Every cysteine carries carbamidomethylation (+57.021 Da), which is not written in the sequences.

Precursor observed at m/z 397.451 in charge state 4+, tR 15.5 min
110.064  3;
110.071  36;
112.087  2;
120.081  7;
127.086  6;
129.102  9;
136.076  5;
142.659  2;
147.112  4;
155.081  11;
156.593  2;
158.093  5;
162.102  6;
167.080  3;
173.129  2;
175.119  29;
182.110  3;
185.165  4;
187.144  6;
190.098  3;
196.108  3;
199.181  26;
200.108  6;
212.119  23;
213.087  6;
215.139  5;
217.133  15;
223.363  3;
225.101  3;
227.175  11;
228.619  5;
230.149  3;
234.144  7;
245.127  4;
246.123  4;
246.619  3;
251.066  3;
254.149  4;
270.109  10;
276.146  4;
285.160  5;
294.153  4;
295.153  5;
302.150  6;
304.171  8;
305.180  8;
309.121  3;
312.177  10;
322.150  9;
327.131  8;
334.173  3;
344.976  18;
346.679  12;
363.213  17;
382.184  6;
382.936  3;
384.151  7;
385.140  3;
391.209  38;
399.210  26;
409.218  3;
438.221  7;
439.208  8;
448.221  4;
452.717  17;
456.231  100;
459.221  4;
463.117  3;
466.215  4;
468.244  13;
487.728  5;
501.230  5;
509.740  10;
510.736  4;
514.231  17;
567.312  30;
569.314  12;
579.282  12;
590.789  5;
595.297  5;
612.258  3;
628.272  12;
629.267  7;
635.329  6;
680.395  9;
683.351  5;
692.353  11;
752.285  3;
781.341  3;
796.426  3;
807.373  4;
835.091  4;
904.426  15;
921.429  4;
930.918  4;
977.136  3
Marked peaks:
  175.119 y1
  312.177 y2
  156.593 y2++
  399.210 y3
  200.108 y3++
  456.231 y4
  228.619 y4++
  569.314 y5
  285.160 y5++
  683.351 y6
  448.221 y8++
  155.081 b2
  254.149 b3
  391.209 b4
  196.108 b4++
  635.329 b6
  692.353 b7
  346.679 b7++
  904.426 b9
  452.717 b9++
  509.740 b10++
  158.093 y1-NH3
  295.153 y2-NH3
  382.184 y3-NH3
  438.221 y4-H2O
  439.208 y4-NH3
  501.230 b10-NH3++
  127.086 a2
  363.213 a4
  213.087 internal PD
  217.133 internal PF-CO
  245.127 internal PF
  270.109 internal GPD
  294.153 internal GVH
  302.150 internal PFG
  327.131 internal PDN
  384.151 internal GPDN
  514.231 internal PFGPD
  628.272 internal PFGPDN
  110.071 Imm-H
  112.087 Imm-R-NH3
  120.081 Imm-F
First choice: PGVHPFGPDNLGSHR
Conf.: 90%
Lower-ranked matches: FRSTYGEIFSSHR - 5%
Different peptides fit this precursor.
Modifications: none
Calculated mass: 1585.7750 Da
Explained intensity: 61%
Cleavages seen: 11 of 14
Residues whose order the peaks leave open: P1-G2, P5-F6, P8-D9

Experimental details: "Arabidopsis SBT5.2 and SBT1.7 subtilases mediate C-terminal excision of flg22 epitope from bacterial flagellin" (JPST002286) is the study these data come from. Sample conditions: organism: Arabidopsis thaliana; strain: Columbia; material: native 2D gel piece of submerged culture medium; genotype: wild type; medium: B5 liquid medium with 1% sucrose; extract: in-gel Lys-C/trypsin digest. Digestion of the proteins employed trypsin. Spectra were recorded on Q Exactive using HCD fragmentation.